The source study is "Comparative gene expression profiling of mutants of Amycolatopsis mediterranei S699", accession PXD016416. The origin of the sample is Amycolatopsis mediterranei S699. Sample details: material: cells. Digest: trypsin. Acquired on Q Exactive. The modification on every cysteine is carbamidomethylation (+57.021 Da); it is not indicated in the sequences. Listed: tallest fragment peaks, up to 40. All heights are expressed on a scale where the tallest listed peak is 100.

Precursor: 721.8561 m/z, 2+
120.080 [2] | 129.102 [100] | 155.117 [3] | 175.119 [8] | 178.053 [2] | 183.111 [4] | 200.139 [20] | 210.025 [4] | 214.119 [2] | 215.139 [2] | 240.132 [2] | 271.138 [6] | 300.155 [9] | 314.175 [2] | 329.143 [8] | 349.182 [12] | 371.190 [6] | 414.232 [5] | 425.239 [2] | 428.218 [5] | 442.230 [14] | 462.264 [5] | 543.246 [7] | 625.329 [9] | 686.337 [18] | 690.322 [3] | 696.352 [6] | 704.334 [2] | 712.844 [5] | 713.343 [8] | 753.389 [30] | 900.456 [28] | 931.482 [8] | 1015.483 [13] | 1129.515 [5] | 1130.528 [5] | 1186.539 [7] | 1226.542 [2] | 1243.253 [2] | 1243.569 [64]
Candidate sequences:
1. AKGGNDFGAYLSSR (0.99)
Calculated mass: 1441.6950 Da; Precursor mass error: +1.8 ppm; Intensity explained: 58%; Cleavages seen: 11 of 13; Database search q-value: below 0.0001; Measured neutral mass: 1441.698 Da; Order taken from the database: G8-A9
Marked peaks:
* 120.080 = F immonium
* 175.119 = y1
* 183.111 = b2-NH3
* 200.139 = b2
* 240.132 = b3-NH3
* 349.182 = y3
* 462.264 = y4
* 543.246 = b6
* 625.329 = y5
* 686.337 = y13²⁺
* 690.322 = b7
* 712.844 = precursor-H2O²⁺
* 713.343 = precursor-NH3²⁺
* 753.389 = y7
* 900.456 = y8
* 1015.483 = y9
* 1129.515 = y10
* 1130.528 = y10+i
* 1186.539 = y11
* 1226.542 = y12-NH3
* 1243.569 = y12